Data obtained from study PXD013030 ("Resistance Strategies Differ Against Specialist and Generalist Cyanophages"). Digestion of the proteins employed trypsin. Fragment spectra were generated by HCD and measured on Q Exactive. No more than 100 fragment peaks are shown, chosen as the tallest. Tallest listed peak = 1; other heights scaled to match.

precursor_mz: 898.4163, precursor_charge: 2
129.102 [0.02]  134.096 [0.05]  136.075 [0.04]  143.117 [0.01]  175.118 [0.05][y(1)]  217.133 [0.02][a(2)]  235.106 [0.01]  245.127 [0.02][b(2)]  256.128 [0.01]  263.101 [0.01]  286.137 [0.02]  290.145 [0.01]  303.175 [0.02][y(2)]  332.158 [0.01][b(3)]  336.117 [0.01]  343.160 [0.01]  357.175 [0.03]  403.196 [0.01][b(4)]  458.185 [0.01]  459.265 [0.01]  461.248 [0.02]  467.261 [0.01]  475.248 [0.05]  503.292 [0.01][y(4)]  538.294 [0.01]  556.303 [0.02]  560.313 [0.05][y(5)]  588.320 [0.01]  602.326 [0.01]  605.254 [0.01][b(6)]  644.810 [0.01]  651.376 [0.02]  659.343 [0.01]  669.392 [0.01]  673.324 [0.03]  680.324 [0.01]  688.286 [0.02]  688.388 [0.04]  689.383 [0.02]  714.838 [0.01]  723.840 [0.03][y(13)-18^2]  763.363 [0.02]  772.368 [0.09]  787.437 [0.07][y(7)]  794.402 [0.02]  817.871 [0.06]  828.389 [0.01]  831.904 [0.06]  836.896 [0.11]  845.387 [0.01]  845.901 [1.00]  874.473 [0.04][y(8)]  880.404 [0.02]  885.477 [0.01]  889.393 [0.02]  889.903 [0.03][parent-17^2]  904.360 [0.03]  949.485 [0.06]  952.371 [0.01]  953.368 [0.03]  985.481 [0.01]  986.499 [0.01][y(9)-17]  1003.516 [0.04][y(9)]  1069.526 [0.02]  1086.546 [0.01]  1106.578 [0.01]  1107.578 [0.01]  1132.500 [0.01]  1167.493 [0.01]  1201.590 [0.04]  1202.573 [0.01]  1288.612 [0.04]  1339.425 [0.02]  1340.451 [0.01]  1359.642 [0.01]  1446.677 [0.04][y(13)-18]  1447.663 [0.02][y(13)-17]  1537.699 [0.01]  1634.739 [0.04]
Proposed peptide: FPSASDM(cam)ESVQGSIQR [leaning]
Precursor neutral mass: 1794.818 Da